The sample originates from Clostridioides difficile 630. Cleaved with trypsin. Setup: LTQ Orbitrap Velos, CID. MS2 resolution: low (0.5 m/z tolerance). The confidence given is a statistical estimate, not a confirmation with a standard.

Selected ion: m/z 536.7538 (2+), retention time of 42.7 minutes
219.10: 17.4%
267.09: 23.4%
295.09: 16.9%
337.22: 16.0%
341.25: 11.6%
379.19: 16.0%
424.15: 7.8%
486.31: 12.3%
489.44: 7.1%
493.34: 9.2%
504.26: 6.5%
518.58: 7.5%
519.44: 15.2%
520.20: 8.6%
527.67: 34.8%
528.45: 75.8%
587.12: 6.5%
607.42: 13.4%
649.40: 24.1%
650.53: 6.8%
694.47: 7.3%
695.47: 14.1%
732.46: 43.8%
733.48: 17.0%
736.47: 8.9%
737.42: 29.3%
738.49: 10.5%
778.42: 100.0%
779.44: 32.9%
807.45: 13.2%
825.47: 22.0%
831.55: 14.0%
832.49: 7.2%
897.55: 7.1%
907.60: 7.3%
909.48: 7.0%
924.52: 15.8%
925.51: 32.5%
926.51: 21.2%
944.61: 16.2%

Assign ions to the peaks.
267.09 (a2); 295.09 (b2); 424.15 (b3); 486.31 (y4); 527.67 (prec-H2O 2+); 587.12 (b4); 649.40 (y5); 650.53 (y5 isotope); 778.42 (y6); 779.44 (y6 isotope); 909.48 (y7)

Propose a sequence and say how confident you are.
YMEYPEIK
Match probability: 0.99

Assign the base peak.
m/z 778.42 is identified as y6, representing the last 6 residues (EYPEIK), charge 1+.